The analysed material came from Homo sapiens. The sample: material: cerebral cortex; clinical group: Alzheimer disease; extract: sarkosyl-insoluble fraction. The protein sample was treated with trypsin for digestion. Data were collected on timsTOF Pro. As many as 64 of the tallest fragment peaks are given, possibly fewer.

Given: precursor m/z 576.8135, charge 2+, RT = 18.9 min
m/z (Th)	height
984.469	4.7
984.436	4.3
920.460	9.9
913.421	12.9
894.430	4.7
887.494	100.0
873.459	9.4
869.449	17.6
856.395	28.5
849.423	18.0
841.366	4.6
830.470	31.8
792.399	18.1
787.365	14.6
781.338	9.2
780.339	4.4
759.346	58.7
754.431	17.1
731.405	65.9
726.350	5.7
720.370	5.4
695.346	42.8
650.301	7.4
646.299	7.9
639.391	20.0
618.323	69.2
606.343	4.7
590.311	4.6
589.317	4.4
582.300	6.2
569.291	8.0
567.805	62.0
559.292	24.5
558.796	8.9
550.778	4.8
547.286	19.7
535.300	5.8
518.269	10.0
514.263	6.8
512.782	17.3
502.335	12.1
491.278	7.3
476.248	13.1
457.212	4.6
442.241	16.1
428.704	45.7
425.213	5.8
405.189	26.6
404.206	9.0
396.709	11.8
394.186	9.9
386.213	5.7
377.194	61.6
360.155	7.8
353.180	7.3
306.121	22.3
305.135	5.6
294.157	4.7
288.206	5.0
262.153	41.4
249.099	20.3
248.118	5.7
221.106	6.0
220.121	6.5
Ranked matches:
1) QHGVIAAVDSR (almost certain, 99%)
PTMs: none
Theoretical neutral mass: 1151.6047 Da
Bonds covered: 8 of 10
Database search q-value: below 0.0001
Protein: Proteasome subunit beta type-8 (PSMB8, P28062)
Residues: 81-91
Taxon: Homo sapiens
Neutral mass: 1151.612 Da
Residues the ladder does not order: V8-D9, S10-R11
Labelled peaks:
262.15  y2
476.25  y4
547.29  y5
618.32  y6
731.41  y7
830.47  y8
887.49  y9
512.78  y10++
535.30  b5
606.34  b6
360.16  y3-NH3
248.12  b2-H2O
249.10  b2-NH3
305.14  b3-H2O
306.12  b3-NH3
404.21  b4-H2O
405.19  b4-NH3
518.27  b5-NH3
589.32  b6-NH3
873.46  b9-H2O
567.81  p-H2O++
294.16  int(HGV)